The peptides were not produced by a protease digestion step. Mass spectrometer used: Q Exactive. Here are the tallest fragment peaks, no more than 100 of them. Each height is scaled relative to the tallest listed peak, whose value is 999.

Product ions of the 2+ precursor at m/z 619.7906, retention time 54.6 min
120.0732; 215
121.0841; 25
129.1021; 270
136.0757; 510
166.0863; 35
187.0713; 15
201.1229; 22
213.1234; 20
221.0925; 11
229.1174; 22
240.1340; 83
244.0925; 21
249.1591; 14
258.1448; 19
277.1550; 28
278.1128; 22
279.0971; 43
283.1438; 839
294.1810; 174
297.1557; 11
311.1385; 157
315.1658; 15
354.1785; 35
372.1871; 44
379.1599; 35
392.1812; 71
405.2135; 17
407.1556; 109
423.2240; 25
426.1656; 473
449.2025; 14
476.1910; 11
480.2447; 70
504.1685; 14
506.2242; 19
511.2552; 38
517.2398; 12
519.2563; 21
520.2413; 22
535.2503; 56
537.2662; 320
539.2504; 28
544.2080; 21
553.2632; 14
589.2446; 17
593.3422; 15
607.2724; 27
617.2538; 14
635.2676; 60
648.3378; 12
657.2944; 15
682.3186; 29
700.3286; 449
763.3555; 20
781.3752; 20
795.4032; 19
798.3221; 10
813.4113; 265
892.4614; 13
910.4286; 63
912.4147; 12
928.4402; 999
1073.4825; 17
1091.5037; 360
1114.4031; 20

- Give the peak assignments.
  * 166.0863 = y1
* 294.1810 = y2
* 423.2240 = y3
* 480.2447 = y4
* 537.2662 = y5
* 700.3286 = y6
* 813.4113 = y7
* 928.4402 = y8
* 1091.5037 = y9
* 311.1385 = b2
* 426.1656 = b3
* 539.2504 = b4
* 277.1550 = y2-NH3
* 405.2135 = y3-H2O
* 519.2563 = y5-H2O
* 520.2413 = y5-NH3
* 682.3186 = y6-H2O
* 795.4032 = y7-H2O
* 910.4286 = y8-H2O
* 283.1438 = a2
* 511.2552 = a4
* 187.0713 = GE internal
* 201.1229 = DL-CO internal
* 221.0925 = YG internal
* 229.1174 = DL internal
* 240.1340 = EK-H2O internal
* 244.0925 = GGE internal
* 258.1448 = EK internal
* 278.1128 = YGG internal
* 279.0971 = YD internal
* 297.1557 = GEK-H2O internal
* 315.1658 = GEK internal
* 372.1871 = GGEK internal
* 392.1812 = YDL internal
* 407.1556 = YGGE internal
* 449.2025 = DLYG internal
* 136.0757 = imm(Y)

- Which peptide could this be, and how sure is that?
  FYDLYGGEKF (0.99)

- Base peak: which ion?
  m/z 928.4402: y8, the last 8 residues (DLYGGEKF), charge 1+.

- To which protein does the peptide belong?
  Tyrosine-protein phosphatase non-receptor type 6 (PTPN6, P29350), residues 60 to 69.

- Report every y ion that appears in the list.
  y1, y2, y3, y4, y5, y6, y7, y8 and y9.

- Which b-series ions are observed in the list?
  b2, b3 and b4.